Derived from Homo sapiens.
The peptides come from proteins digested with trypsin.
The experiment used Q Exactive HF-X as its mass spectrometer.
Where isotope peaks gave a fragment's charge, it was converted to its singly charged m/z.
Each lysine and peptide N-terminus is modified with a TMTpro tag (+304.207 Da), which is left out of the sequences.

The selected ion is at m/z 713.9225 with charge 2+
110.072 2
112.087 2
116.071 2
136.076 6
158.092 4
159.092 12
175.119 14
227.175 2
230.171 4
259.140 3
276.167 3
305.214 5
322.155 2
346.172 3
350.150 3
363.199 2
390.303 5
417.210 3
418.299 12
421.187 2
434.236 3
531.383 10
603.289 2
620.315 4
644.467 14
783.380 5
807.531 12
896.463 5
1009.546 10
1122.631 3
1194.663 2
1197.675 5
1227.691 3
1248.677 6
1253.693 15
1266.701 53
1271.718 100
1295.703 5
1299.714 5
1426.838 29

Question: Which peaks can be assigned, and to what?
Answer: y1 +R at 175.119, y2 +T at 276.167, y3 +S at 363.199, y4 +A at 434.236, y5 +W at 620.315, y6 +Y at 783.380, y7 +I at 896.463, y8 +L at 1009.546, b1 +L at 418.299, b2 +L at 531.383, b3 +I at 644.467, b4 +Y at 807.531, y1-NH3 at 158.092, y2-NH3 at 259.140, y3-NH3 at 346.172, y4-NH3 at 417.210, y5-NH3 at 603.289, a1 at 390.303, precursor at 1426.838, int YWA at 421.187, imm. R-NH3 at 112.087, imm. Y at 136.076, imm. W at 159.092, whole tag at 305.214

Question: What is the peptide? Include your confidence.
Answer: LLIYWASTR (prob. 99%)

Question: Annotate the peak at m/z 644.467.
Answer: m/z 644.467 corresponds to b3, i.e. the first 3 residues (LLI), charge 1+.

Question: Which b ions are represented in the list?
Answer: b1, b2, b3 and b4.

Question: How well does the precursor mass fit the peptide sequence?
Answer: m/z (calc) = 713.9225; error = 0.0 ppm.

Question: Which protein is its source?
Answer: Immunoglobulin kappa variable 4-1 (IGKV4-1, P06312), residues 72 to 80.